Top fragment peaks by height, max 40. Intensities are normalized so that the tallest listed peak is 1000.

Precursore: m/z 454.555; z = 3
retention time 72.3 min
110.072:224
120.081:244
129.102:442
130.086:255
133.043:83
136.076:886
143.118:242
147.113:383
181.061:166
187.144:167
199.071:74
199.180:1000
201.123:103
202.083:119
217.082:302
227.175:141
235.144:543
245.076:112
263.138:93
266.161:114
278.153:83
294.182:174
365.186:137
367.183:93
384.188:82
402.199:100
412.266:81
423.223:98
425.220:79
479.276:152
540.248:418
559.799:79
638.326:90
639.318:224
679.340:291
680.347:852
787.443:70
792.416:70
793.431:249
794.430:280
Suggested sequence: DEC(+57.02)GLDFIHKK [99%]
Mods: carbamidomethylation on C3; Elemental formula: C59H92N16O19S; Cleavages seen: 5 of 10; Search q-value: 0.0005
Explained peaks:
110.072: imm(H)
120.081: imm(F)
129.102: y1-H2O+
130.086: y1-NH3+
133.043: imm(C(cam))
147.113: y1+
217.082: a2+
245.076: b2+
412.266: y3+
479.276: y8++
787.443: y6+

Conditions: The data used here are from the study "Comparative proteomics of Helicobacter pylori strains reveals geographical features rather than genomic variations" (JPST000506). Recorded for this sample: organism: Helicobacter pylori. Digestion was done with trypsin.